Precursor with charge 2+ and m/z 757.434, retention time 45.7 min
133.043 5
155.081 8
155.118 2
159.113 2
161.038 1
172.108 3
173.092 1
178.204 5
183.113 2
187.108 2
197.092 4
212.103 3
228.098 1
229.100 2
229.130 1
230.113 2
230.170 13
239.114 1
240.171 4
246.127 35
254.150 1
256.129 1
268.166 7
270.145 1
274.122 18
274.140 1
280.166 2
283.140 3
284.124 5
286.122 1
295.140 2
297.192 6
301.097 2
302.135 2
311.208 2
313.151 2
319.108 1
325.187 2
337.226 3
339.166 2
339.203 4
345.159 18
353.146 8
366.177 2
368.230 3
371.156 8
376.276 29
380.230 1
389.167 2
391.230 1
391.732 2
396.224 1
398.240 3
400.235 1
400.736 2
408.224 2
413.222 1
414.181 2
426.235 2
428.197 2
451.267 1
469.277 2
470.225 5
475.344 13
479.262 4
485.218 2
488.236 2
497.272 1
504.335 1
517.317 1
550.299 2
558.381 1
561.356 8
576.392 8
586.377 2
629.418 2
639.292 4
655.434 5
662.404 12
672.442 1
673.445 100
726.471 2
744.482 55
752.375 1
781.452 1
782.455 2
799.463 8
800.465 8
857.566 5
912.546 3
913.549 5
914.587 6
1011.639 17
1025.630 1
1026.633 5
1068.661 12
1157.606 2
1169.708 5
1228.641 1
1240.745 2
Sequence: C(cam)LATGPGIAPTVK(tmt) (0.99)
Modifications: carbamidomethylation on C1 and a TMT 6/10/11-plex tag on K13; Chemical formula: C64[13C]4H117N16[15N]O19S; Intensity explained: 68%; Backbone bonds with an ion: 11 of 12; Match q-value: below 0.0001; Protein match: Filamin-B (Flnb, Q80X90); Residues: 1617-1629; Observed mass: 1512.853 Da
Identified fragments: a1 (133.043); internal GP (155.081); internal AT (173.092); internal GPG (212.103); internal ATG (230.113); intact tag (230.170); a2 (246.127); internal TGP (256.129); internal PGI (268.166); internal APT (270.145); b2 (274.122); internal TGPG (313.151); internal GPGI (325.187); internal PGIA (339.203); b3 (345.159); y1 (376.276); b4-H2O (428.197); y2 (475.344); b5-H2O (485.218); y3-H2O (558.381); y3 (576.392); b7-H2O (639.292); y4-H2O (655.434); y4 (673.445); y5-H2O (726.471); y5 (744.482); b8-H2O (752.375); y6 (857.566); y7 (914.587); y8 (1011.639); y9 (1068.661); y10 (1169.708); y11 (1240.745)

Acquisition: Sample species: Mus musculus. The sample: run type: fraction series; material: liver; genotype: Hlcs floxed; time: 24 h fasted; tmt mix: eGFP-injected control and iCre-injected Hlcs liver knockout; fraction: 14. Digestion of the proteins employed trypsin. MS2 spectra: HCD, acquired on Orbitrap Fusion Lumos.